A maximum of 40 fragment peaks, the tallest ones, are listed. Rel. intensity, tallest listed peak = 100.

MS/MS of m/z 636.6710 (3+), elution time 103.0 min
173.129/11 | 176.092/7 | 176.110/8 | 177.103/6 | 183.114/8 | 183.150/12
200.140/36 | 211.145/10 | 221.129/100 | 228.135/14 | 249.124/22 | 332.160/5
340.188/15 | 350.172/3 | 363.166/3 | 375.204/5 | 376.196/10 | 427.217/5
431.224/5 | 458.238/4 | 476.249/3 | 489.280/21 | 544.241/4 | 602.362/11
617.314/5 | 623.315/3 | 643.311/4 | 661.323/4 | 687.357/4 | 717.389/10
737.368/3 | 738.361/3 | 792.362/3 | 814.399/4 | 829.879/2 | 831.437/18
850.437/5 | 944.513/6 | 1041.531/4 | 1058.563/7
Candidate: NIFTFNLNLNDILNSR (toss-up); NIFTFNLNLNDIINSR (toss-up)
Ions assigned (best match):
200.140  a2
228.135  b2
363.166  int. TFN
375.204  b3
376.196  y3
458.238  b4-H2O
476.249  b4
489.280  y4
602.362  y5
623.315  b5
717.389  y6
737.368  b6
814.399  y7-NH3
831.437  y7
850.437  b7
944.513  y8
1041.531  y9-NH3
1058.563  y9

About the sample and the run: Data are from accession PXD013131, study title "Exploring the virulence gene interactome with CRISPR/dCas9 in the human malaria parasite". The sample analysed here came from Plasmodium falciparum 3D7. Formaldehyde cross-linked ring-stage parasites, nuclear chromatin sonicated, anti-HA immunoprecipitation of dCas9-3HA, on-bead trypsin/LysC digestion, C18 StageTip desalting; nanoLC-MS/MS data-dependent label-free on Q Exactive HF-X. Recorded for this sample: strain: 3D7. The proteins had been digested by trypsin. Instrument = Q Exactive HF-X; fragmentation = HCD.